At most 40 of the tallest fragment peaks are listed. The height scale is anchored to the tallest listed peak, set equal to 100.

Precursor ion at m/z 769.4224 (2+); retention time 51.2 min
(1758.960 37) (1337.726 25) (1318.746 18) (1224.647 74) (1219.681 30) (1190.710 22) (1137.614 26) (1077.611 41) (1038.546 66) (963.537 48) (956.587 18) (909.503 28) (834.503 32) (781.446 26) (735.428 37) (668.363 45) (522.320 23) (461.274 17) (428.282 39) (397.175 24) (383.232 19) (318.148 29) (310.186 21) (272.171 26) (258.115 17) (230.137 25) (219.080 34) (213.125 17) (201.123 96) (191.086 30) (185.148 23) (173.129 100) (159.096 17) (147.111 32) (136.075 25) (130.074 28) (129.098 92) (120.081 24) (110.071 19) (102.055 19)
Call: TVISVEQLSSAIYK (toss-up, 45%); else TVISVEQISSAIYK (toss-up, 45%)
Neutral mass: 1536.830 Da
Ions assigned, taking the likeliest candidate: 147.111 [y1], 668.363 [y6], 781.446 [y7], 909.503 [y8], 1038.546 [y9], 1137.614 [y10], 1224.647 [y11], 1337.726 [y12], 201.123 [b2], 383.232 [b4-H2O], 173.129 [a2], 102.055 [immonium E], 136.075 [immonium Y]

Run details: The peptides result from digestion with trypsin.